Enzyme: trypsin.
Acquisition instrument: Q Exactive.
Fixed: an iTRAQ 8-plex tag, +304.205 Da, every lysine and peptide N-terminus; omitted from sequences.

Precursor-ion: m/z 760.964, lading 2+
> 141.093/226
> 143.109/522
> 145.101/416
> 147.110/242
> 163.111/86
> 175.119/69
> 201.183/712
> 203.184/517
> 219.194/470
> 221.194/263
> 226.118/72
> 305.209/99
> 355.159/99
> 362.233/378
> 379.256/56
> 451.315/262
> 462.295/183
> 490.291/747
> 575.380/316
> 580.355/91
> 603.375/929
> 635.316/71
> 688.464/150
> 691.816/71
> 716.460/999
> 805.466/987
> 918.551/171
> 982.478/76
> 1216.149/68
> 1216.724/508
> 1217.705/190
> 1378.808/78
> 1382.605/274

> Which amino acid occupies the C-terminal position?
Lysine, symbol K.

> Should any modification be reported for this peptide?
No modifications to list.

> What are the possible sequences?
GQLLPQEK (99%)

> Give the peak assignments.
451.315 = y1 | 580.355 = y2 | 805.466 = y4 | 918.551 = y5 | 362.233 = b1 | 490.291 = b2 | 603.375 = b3 | 716.460 = b4 | 462.295 = a2 | 575.380 = a3 | 688.464 = a4 | 226.118 = int. PQ | 355.159 = int. PQE | 305.209 = cleaved tag

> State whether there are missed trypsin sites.
There are none.